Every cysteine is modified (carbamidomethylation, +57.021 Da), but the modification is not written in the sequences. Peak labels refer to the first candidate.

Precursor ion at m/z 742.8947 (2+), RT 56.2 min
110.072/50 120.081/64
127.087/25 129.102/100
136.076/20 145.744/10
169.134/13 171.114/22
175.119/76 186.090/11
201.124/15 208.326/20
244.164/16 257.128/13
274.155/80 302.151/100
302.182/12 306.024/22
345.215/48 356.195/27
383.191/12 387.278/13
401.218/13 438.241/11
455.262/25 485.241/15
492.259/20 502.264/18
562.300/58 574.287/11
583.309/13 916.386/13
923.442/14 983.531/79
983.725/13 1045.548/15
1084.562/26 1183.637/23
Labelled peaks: {"244.164": "y2", "492.259": "y10^2+", "1084.562": "y11", "1183.637": "y12", "302.151": "b2", "401.218": "b3", "502.264": "b4", "983.531": "b9", "129.102": "y1-H2O", "583.309": "y6-H2O", "485.241": "b4-NH3", "127.087": "a1", "274.155": "a2", "201.124": "internal VT", "383.191": "internal PADV", "120.081": "imm. F"}
Putative peptide: [Delta:H(2)C(2)]-QFVTPADVVSGNPK
Assignment confidence: 0.35
Observed mass: 1483.775 Da

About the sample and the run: Organism of origin: Homo sapiens. Recorded for this sample: run type: fraction series; material: kidney cortex biopsy, pooled; fraction: gel slice 11. Proteins were cut into peptides with trypsin. The spectra were recorded on Q Exactive HF.